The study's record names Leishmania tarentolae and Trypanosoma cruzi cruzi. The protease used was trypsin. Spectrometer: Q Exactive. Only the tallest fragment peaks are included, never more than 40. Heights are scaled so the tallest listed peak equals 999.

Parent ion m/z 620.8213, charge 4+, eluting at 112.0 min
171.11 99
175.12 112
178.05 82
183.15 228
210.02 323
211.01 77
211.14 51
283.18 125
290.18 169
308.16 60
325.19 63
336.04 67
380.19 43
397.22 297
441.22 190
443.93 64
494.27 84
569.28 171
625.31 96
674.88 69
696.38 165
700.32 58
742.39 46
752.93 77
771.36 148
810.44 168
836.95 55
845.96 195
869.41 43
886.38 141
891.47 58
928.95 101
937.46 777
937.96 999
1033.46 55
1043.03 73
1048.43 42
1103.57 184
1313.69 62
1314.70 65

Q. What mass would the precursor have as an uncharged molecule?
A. Computed: 2479.256 Da. Method: (m/z − 1.00728) × 4.

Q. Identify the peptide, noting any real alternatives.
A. GPKNPIPINRFNVFDAMQHER (99%)

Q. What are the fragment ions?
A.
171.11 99 unassigned
175.12 112 y1
178.05 82 unassigned
183.15 228 internal PI-CO
210.02 323 unassigned
211.01 77 unassigned
211.14 51 internal PI
283.18 125 b3
290.18 169 unassigned
308.16 60 unassigned
325.19 63 internal NPI
336.04 67 unassigned
380.19 43 b4-NH3
397.22 297 b4
441.22 190 y3
443.93 64 unassigned
494.27 84 b5
569.28 171 y4
625.31 96 y15 3+
674.88 69 b12 2+
696.38 165 unassigned
700.32 58 y5
742.39 46 unassigned
752.93 77 unassigned
771.36 148 y6
810.44 168 unassigned
836.95 55 unassigned
845.96 195 unassigned
869.41 43 unassigned
886.38 141 y7
891.47 58 unassigned
928.95 101 y15-NH3 2+
937.46 777 y15 2+
937.96 999 y15 2+ isotope
1033.46 55 y8
1043.03 73 unassigned
1048.43 42 unassigned
1103.57 184 unassigned
1313.69 62 unassigned
1314.70 65 unassigned

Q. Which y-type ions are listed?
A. y1, y3, y4, y5, y6, y7, y8 and y15.

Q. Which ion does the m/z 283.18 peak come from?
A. m/z 283.18 corresponds to b3, i.e. the first 3 residues (GPK), charge 1+.

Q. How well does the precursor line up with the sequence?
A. Expected m/z 620.8208; deviation +0.7 ppm.